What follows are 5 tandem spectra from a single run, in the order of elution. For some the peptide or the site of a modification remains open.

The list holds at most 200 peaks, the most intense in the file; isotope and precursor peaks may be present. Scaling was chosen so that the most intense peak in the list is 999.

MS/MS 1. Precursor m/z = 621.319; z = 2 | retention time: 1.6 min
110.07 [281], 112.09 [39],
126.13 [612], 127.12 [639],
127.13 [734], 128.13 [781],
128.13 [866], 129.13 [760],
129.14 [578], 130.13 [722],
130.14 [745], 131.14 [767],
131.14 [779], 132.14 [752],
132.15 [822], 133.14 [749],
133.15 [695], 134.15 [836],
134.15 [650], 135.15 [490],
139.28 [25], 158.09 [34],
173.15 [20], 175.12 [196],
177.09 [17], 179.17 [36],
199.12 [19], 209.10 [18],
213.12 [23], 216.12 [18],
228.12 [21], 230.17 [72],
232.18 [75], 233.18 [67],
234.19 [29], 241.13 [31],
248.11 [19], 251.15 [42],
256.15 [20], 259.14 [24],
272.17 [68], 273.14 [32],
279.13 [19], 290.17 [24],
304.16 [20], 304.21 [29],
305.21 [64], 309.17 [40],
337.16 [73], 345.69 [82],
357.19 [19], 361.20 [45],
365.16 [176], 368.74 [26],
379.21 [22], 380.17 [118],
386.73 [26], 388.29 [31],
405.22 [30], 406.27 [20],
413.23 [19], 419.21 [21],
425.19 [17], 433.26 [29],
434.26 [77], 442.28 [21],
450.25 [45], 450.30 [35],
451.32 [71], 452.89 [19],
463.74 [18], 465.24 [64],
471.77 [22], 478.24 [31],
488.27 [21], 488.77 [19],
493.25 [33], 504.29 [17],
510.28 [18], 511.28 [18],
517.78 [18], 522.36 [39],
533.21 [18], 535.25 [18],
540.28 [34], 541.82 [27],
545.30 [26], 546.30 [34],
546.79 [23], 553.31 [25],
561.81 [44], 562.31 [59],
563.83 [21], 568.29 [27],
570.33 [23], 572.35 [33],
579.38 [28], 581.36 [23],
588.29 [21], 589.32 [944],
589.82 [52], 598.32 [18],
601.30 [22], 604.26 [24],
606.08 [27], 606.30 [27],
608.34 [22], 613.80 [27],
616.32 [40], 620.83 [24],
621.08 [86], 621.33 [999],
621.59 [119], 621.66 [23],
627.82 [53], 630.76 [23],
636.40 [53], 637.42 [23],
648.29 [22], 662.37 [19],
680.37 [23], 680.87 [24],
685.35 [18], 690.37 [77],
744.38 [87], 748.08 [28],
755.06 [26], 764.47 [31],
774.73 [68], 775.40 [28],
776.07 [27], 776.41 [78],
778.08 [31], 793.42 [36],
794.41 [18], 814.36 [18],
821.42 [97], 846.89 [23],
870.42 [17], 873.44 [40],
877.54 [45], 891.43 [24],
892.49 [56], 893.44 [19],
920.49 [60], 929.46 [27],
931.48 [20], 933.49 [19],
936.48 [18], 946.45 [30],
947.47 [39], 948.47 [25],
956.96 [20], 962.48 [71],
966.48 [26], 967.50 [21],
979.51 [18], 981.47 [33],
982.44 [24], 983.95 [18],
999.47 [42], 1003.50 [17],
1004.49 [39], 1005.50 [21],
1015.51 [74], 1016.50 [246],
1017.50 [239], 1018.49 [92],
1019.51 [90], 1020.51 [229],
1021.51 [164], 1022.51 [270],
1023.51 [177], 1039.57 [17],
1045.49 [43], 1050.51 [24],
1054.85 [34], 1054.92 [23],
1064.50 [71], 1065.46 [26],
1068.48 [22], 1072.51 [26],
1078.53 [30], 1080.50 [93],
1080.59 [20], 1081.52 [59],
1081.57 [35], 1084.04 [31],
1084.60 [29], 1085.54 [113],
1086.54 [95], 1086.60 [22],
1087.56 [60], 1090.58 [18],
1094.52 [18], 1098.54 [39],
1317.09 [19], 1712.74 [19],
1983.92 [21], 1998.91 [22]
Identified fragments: [(175.12, "y(1) +R"), (434.26, "b(1) +(tmtpro)-E"), (562.31, "b(2) +Q"), (690.37, "b(3) +Q"), (821.42, "b(4) +M"), (158.09, "y(1)-17"), (488.27, "y(4)-64"), (616.32, "y(5)-64"), (744.38, "y(6)-64"), (406.27, "a(1)"), (662.37, "a(3)"), (793.42, "a(4)"), (589.32, "prec-64^2"), (112.09, "immonium R-17"), (305.21, "intact tag"), (126.13, "reporter"), (127.12, "reporter"), (127.13, "reporter"), (128.13, "reporter"), (128.13, "reporter"), (129.13, "reporter"), (129.14, "reporter"), (130.13, "reporter"), (130.14, "reporter"), (131.14, "reporter"), (131.14, "reporter"), (132.14, "reporter"), (132.15, "reporter"), (133.14, "reporter"), (133.15, "reporter"), (134.15, "reporter"), (134.15, "reporter"), (135.15, "reporter"), (589.82, "prec-64^2 13C")]
ID: (tmtpro)-EQQMVM(ox)R
Assignment confidence: leaning, 70%
Alternative assignments: (tmtpro)-EQQM(ox)VMR, doubtful, 20%

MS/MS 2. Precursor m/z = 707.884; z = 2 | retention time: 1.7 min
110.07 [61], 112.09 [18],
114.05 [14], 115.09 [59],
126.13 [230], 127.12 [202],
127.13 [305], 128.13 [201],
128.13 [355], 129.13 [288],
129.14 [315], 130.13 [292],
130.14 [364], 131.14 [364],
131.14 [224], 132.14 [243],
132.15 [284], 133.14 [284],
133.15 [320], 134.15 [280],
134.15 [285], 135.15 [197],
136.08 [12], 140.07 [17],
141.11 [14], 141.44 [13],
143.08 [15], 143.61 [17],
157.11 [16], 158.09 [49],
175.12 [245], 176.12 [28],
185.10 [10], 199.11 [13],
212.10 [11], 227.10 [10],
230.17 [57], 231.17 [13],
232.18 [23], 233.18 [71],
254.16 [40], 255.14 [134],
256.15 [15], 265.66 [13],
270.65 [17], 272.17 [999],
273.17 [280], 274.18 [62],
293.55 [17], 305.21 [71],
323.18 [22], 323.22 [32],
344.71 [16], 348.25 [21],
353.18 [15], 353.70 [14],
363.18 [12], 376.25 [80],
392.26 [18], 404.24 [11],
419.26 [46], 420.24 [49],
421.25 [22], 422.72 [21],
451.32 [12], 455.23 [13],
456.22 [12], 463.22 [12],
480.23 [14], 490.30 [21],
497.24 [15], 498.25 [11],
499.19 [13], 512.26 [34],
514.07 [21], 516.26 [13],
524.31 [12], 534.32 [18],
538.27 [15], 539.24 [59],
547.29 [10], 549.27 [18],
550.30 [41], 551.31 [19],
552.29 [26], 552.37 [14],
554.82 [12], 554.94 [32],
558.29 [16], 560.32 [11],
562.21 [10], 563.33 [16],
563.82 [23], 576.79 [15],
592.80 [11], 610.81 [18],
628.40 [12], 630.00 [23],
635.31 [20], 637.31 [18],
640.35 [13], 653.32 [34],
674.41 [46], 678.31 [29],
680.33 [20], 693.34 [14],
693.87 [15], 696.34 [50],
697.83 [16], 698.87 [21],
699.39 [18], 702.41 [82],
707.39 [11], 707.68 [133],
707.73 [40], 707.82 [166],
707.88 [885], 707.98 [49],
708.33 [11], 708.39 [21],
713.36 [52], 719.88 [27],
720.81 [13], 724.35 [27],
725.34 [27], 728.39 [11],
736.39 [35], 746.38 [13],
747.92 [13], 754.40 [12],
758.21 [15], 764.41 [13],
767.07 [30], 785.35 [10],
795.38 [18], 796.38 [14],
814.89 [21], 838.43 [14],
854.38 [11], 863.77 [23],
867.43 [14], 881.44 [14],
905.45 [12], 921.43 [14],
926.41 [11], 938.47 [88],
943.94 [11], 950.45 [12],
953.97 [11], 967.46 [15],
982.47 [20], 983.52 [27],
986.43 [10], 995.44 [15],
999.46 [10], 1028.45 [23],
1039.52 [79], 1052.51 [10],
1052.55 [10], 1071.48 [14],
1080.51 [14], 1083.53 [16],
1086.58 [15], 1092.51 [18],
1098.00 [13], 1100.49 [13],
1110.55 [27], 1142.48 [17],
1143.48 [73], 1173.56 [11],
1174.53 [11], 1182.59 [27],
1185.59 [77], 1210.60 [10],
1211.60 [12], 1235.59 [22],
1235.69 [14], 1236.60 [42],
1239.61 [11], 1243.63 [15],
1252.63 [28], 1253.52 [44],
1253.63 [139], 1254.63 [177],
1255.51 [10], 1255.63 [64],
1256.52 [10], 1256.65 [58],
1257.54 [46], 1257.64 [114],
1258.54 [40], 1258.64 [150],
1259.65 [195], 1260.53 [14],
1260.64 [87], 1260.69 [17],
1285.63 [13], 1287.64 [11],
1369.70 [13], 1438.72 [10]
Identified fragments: [(175.12, "y(1) +R"), (713.36, "y(7)"), (881.44, "y(9) +PA"), (938.47, "y(10) +G"), (1039.52, "y(11) +T"), (376.25, "b(1) +(tmtpro)-A"), (534.32, "b(3) +TG"), (702.41, "b(5) +PA"), (157.11, "y(1)-18"), (158.09, "y(1)-17"), (696.34, "y(7)-17"), (921.43, "y(10)-17"), (348.25, "a(1)"), (674.41, "a(5)"), (698.87, "prec-18^2"), (707.88, "prec^2"), (112.09, "immonium R-17"), (305.21, "intact tag"), (126.13, "reporter"), (127.12, "reporter"), (127.13, "reporter"), (128.13, "reporter"), (128.13, "reporter"), (129.13, "reporter"), (129.14, "reporter"), (130.13, "reporter"), (130.14, "reporter"), (131.14, "reporter"), (131.14, "reporter"), (132.14, "reporter"), (132.15, "reporter"), (133.14, "reporter"), (133.15, "reporter"), (134.15, "reporter"), (134.15, "reporter"), (135.15, "reporter"), (176.12, "y(1) 13C"), (708.39, "prec^2 13C")]
ID: (tmtpro)-ATGPAPGPTGER
Assignment confidence: fairly confident, 90%
Bond coverage: 5 of 11; Order not shown by the fragments: P4-A5, P6-E11

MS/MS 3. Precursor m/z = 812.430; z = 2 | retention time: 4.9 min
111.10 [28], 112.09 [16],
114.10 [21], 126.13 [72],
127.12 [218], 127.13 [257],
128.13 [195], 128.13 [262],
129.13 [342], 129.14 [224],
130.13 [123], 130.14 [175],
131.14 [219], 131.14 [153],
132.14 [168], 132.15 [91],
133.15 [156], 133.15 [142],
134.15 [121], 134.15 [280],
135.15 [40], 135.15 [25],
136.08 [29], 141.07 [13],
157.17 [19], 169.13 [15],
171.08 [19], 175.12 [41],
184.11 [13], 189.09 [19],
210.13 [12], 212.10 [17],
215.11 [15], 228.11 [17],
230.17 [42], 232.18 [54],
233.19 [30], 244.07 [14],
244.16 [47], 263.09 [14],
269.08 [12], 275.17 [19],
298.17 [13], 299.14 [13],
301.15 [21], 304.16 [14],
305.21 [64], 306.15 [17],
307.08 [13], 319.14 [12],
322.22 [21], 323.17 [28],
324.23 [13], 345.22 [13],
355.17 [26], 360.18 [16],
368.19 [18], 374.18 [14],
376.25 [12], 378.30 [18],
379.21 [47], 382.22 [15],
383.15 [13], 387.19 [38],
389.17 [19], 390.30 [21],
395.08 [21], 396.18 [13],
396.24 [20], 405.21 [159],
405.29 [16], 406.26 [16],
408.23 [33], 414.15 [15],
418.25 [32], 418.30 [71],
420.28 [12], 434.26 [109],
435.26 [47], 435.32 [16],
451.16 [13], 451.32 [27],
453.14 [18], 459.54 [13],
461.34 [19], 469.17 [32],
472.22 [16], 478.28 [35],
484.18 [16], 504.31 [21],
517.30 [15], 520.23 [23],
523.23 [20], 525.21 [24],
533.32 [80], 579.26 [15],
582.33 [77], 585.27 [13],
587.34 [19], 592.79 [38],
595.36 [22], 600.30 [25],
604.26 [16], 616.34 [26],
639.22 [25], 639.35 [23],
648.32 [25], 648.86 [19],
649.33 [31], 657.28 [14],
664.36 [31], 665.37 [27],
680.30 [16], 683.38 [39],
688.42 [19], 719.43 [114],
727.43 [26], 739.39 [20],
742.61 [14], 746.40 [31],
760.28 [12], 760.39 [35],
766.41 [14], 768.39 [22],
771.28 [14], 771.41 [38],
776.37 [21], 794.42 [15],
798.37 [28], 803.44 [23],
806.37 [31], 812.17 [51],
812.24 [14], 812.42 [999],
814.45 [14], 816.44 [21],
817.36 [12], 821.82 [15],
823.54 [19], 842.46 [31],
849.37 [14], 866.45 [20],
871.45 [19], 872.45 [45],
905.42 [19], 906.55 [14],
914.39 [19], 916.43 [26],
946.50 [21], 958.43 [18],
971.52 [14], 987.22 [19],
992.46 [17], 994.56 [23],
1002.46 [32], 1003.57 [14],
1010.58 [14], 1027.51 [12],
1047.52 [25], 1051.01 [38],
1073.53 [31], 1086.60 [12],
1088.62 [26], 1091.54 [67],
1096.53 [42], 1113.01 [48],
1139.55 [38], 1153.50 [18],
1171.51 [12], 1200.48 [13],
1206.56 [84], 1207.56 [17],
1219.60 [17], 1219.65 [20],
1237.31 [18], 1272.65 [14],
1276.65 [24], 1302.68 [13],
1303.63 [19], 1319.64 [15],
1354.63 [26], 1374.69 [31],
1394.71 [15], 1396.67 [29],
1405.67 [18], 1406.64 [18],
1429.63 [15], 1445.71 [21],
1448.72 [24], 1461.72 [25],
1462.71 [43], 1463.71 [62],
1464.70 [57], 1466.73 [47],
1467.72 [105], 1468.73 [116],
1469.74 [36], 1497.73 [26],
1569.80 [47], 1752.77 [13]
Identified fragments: [(175.12, "y(1) +R"), (304.16, "y(2) +E"), (405.21, "y(3) +T"), (520.23, "y(4) +D"), (905.42, "y(8)"), (992.46, "y(9) +S"), (1091.54, "y(10) +V"), (1206.56, "y(11) +D"), (418.30, "b(1) +(tmtpro)-L"), (533.32, "b(2) +D"), (719.43, "b(4) +VS"), (1003.57, "b(7) +NVA"), (1219.65, "b(9) +TD"), (604.26, "y(5)-17"), (387.19, "y(7)-18^2"), (1073.53, "y(10)-18"), (816.44, "b(5)-17"), (1086.60, "b(8)-18"), (1302.68, "b(10)-18"), (390.30, "a(1)"), (812.42, "prec^2"), (301.15, "internal VSN"), (389.17, "internal ATDT"), (112.09, "immonium R-17"), (305.21, "intact tag"), (126.13, "reporter"), (127.12, "reporter"), (127.13, "reporter"), (128.13, "reporter"), (128.13, "reporter"), (129.13, "reporter"), (129.14, "reporter"), (130.13, "reporter"), (130.14, "reporter"), (131.14, "reporter"), (131.14, "reporter"), (132.14, "reporter"), (132.15, "reporter"), (133.15, "reporter"), (133.15, "reporter"), (134.15, "reporter"), (134.15, "reporter"), (135.15, "reporter"), (135.15, "reporter"), (1207.56, "y(11) 13C")]
ID: (tmtpro)-LDVSNVATDTER
Assignment confidence: confident, 99%
Bond coverage: 9 of 11; Order not shown by the fragments: N5-A7

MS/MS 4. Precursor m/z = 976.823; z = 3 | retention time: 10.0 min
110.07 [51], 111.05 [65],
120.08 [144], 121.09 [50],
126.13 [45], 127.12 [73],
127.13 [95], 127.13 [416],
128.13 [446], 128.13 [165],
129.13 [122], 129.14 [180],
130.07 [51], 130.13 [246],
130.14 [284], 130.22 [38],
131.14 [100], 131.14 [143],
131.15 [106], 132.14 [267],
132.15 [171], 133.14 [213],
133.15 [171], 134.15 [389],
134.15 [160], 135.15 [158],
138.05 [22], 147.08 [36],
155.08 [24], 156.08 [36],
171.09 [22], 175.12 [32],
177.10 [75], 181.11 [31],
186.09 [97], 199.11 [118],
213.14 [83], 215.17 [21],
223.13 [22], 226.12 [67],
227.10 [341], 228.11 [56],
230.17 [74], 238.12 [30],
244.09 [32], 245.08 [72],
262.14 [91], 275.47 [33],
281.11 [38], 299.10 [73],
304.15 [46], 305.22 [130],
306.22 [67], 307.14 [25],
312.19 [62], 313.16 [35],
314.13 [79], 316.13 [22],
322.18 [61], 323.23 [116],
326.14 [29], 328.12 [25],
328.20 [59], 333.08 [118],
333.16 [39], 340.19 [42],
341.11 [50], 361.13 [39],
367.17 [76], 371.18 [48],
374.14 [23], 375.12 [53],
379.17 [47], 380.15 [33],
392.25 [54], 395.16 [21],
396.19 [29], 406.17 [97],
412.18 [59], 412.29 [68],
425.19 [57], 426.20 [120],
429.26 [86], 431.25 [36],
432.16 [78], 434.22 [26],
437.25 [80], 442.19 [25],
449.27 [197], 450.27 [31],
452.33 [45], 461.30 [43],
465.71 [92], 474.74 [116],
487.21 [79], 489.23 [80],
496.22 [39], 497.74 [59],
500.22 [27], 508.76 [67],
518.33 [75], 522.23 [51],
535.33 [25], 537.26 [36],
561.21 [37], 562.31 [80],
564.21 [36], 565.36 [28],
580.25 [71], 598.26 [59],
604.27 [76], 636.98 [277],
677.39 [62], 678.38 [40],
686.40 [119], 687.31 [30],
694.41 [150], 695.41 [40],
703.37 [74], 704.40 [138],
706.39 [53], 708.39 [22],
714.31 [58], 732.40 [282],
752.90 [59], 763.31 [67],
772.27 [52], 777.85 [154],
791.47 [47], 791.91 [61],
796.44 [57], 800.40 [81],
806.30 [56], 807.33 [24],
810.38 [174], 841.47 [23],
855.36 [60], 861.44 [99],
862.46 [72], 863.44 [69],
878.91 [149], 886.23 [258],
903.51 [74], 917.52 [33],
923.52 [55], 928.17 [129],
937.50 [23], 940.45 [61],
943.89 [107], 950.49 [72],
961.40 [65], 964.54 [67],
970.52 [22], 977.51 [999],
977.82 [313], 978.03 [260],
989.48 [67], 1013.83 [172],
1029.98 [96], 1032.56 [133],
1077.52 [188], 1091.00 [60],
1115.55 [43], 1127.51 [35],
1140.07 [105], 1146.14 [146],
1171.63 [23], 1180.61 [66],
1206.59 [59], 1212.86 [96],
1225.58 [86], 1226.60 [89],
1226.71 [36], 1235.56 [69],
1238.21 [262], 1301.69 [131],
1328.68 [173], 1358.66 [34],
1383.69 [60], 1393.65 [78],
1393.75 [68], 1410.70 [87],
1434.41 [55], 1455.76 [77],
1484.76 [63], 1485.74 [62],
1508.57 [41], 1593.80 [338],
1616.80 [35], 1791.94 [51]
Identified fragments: [(694.41, "y(3) +QDK(tmtpro)"), (1180.61, "y(8)"), (392.25, "b(1) +(tmtpro)-S"), (449.27, "b(2) +G"), (732.40, "b(4) +PW"), (861.44, "b(5) +E"), (1077.52, "b(7) +SE"), (677.39, "y(3)-17"), (703.37, "y(10)-17^2"), (431.25, "b(2)-18"), (1206.59, "b(8)-18"), (518.33, "a(3)"), (704.40, "a(4)"), (120.08, "immonium F"), (126.13, "reporter"), (127.12, "reporter"), (127.13, "reporter"), (127.13, "reporter"), (128.13, "reporter"), (128.13, "reporter"), (129.13, "reporter"), (129.14, "reporter"), (130.13, "reporter"), (130.14, "reporter"), (131.14, "reporter"), (131.14, "reporter"), (131.15, "reporter"), (132.14, "reporter"), (132.15, "reporter"), (133.14, "reporter"), (133.15, "reporter"), (134.15, "reporter"), (134.15, "reporter"), (135.15, "reporter"), (450.27, "b(2) 13C")]
ID: (tmtpro)-SGPWESEFGQPELGSNDIQDK(tmtpro)
Assignment confidence: fairly confident, 90%
Bond coverage: 7 of 20; Order not shown by the fragments: P3-W4, S6-E7, F8-L13, G14-I18, Q19-K21

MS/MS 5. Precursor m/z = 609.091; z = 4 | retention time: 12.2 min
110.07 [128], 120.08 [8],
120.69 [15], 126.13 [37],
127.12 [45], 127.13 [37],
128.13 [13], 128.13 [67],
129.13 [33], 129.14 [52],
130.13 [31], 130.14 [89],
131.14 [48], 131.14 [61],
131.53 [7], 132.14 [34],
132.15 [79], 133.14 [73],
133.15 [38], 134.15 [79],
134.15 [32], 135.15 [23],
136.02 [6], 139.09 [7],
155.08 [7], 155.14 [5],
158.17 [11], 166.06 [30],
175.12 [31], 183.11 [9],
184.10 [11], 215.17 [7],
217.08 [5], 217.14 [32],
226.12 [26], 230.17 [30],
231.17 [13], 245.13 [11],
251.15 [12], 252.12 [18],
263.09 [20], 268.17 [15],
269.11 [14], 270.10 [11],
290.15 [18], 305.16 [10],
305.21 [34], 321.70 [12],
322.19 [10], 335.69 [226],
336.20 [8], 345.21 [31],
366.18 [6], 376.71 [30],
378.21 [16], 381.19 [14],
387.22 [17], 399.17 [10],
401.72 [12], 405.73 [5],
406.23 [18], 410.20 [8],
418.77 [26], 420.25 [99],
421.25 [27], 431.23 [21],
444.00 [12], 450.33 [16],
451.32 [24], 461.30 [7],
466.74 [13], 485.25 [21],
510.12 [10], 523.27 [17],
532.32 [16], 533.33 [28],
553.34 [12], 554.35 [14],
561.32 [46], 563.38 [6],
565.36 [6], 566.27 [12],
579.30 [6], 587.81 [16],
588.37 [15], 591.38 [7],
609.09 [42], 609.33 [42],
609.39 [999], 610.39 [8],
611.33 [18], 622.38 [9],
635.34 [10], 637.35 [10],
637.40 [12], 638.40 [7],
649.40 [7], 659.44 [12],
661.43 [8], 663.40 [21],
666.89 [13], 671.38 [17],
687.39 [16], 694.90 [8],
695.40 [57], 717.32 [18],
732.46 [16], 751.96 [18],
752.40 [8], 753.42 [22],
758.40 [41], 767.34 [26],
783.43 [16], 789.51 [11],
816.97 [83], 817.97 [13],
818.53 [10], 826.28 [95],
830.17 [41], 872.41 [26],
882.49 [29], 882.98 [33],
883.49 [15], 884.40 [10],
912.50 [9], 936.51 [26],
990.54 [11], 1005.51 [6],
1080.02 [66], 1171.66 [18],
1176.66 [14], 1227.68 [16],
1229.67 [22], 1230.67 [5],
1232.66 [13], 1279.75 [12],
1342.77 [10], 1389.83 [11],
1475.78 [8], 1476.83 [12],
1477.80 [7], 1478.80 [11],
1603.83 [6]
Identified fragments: [(175.12, "y(1) +R"), (485.25, "y(3) +YF"), (752.40, "y(6) +PGL"), (376.71, "y(6)^2"), (694.90, "y(9)^2 +GFK(tmtpro)"), (816.97, "y(11)^2 +ML"), (882.49, "y(12)^2 +M"), (420.25, "b(1) +(tmtpro)-D"), (533.33, "b(2) +I"), (335.69, "b(3)^2 +H"), (466.74, "b(5)^2 +MM"), (523.27, "b(6)^2 +L"), (561.32, "b(9)^3 +GFK(tmtpro)"), (305.16, "y(2)-17"), (783.43, "b(4)-18"), (609.09, "prec^4"), (431.23, "internal PGLY"), (637.40, "internal GFK(tmtpro)"), (110.07, "immonium H"), (120.08, "immonium F"), (305.21, "intact tag"), (126.13, "reporter"), (127.12, "reporter"), (127.13, "reporter"), (128.13, "reporter"), (128.13, "reporter"), (129.13, "reporter"), (129.14, "reporter"), (130.13, "reporter"), (130.14, "reporter"), (131.14, "reporter"), (131.14, "reporter"), (132.14, "reporter"), (132.15, "reporter"), (133.14, "reporter"), (133.15, "reporter"), (134.15, "reporter"), (134.15, "reporter"), (135.15, "reporter"), (421.25, "b(1) 13C"), (638.40, "internal GFK(tmtpro) 13C"), (882.98, "y(12)^2 13C"), (883.49, "y(12)^2 13C2")]
ID: (tmtpro)-DIHMMLGFK(tmtpro)PGLYFR
Assignment confidence: confident, 99%
Bond coverage: 9 of 14; Order not shown by the fragments: G7-K9, P10-L12, Y13-F14

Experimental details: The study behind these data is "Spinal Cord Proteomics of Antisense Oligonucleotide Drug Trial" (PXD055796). Material from Homo sapiens was analysed. Experimental condition: run type: fraction series; material: spinal cord tissue; extract: high-pH reversed-phase peptide fraction; fraction: 55. The enzyme used for digestion was trypsin. The mass spectrometer used was Orbitrap Astral, with HCD as the fragmentation method.